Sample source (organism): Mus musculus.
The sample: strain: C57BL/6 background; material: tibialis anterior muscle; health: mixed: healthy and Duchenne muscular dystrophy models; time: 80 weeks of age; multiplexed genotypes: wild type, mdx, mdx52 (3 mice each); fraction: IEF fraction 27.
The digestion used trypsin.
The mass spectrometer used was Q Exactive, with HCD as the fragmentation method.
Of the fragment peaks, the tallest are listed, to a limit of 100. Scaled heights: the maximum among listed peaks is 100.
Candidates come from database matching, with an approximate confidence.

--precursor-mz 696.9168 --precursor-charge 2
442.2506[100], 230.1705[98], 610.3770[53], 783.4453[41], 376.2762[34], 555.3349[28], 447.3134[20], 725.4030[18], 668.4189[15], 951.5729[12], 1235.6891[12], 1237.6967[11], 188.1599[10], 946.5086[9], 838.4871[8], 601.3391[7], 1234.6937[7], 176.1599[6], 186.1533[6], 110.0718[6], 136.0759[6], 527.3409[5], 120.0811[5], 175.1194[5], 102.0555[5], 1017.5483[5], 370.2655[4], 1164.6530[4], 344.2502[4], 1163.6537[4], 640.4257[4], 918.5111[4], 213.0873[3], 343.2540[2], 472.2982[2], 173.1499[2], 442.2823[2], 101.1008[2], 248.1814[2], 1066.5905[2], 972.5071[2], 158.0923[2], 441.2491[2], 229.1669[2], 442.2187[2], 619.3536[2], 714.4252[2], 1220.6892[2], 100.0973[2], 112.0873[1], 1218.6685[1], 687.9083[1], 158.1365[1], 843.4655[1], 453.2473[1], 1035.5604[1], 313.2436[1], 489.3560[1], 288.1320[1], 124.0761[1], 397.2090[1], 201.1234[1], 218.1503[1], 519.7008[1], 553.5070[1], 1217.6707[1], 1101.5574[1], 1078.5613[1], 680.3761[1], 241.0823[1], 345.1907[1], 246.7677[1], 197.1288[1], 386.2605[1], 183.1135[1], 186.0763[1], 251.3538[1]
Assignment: [TMT6plex]-PDLIDYAK[TMT6plex] (confidence 0.90)
Modifications: a TMT 6/10/11-plex tag on the N-terminus and a TMT 6/10/11-plex tag on K8
Chemical formula: C59[13C]8H107N11[15N]2O18
Calculated monoisotopic mass: 1391.8066 Da
Cleavages seen: 7 of 7
Species: Mus musculus
Identified fragments: y1 (376.28), y2 (447.31), y3 (610.38), y4 (725.40), y5 (838.49), y6 (951.57), y7 (1066.59), b2 (442.25), b3 (555.33), b4 (668.42), b5 (783.45), b6 (946.51), b7 (1017.55), a3 (527.34), a4 (640.43), a6 (918.51), precursor-H2O^2 (687.91), Imm-Y (136.08), cleaved tag (230.17)